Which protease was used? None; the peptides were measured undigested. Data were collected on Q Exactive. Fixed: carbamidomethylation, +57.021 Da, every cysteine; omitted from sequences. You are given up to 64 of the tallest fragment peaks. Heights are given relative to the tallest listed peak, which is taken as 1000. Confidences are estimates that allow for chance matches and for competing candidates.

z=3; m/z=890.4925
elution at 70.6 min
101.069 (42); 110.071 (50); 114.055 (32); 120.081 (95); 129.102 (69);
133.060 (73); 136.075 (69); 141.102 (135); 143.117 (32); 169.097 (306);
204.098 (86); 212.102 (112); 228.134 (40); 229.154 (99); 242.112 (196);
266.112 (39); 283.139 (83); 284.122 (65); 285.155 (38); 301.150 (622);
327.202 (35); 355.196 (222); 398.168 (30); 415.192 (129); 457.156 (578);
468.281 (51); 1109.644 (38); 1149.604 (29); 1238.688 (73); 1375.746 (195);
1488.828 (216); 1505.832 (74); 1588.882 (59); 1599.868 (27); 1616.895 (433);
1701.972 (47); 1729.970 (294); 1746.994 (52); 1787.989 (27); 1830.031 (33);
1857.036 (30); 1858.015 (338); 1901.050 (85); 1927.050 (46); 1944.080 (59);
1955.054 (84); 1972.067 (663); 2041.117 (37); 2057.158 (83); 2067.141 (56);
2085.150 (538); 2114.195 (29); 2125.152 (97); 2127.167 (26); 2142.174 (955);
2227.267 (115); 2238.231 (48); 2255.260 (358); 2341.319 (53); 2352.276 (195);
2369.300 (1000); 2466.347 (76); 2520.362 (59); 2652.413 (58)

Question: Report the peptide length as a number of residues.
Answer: It has 23 residues.

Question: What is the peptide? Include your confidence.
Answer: (ac)-AQILPIRFQEHLQLQNLGINPAN
Estimated probability: 99%
Next best: none close

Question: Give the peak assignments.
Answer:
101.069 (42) ?; 110.071 (50) imm(H); 114.055 (32) b1; 120.081 (95) imm(F); 129.102 (69) ?;
133.060 (73) y1; 136.075 (69) ?; 141.102 (135) internal-PA-CO; 143.117 (32) ?; 169.097 (306) internal-PA;
204.098 (86) y2; 212.102 (112) internal-NP; 228.134 (40) internal-NL; 229.154 (99) ?; 242.112 (196) b2;
266.112 (39) ?; 283.139 (83) y3-H2O; 284.122 (65) y3-NH3; 285.155 (38) internal-NLG; 301.150 (622) y3;
327.202 (35) a3; 355.196 (222) b3; 398.168 (30) y4-NH3; 415.192 (129) y4; 457.156 (578) ?;
468.281 (51) b4; 1109.644 (38) b9; 1149.604 (29) ?; 1238.688 (73) b10; 1375.746 (195) b11;
1488.828 (216) b12; 1505.832 (74) ?; 1588.882 (59) a13; 1599.868 (27) b13-NH3; 1616.895 (433) b13;
1701.972 (47) a14; 1729.970 (294) b14; 1746.994 (52) ?; 1787.989 (27) ?; 1830.031 (33) a15;
1857.036 (30) ?; 1858.015 (338) b15; 1901.050 (85) ?; 1927.050 (46) ?; 1944.080 (59) a16;
1955.054 (84) b16-NH3; 1972.067 (663) b16; 2041.117 (37) ?; 2057.158 (83) a17; 2067.141 (56) b17-H2O;
2085.150 (538) b17; 2114.195 (29) ?; 2125.152 (97) b18-NH3; 2127.167 (26) ?; 2142.174 (955) b18;
2227.267 (115) a19; 2238.231 (48) b19-NH3; 2255.260 (358) b19; 2341.319 (53) a20; 2352.276 (195) b20-NH3;
2369.300 (1000) b20; 2466.347 (76) b21; 2520.362 (59) b22-NH3; 2652.413 (58) ?

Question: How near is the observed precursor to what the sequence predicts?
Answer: m/z calculated: 890.4889. Resulting error: +4.0 ppm.

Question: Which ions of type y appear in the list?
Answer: y1, y2, y3 and y4.

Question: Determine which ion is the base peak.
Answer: m/z 2369.300 is labelled b20, which refers to the first 20 residues (AQILPIRFQEHLQLQNLGIN), charge 1+.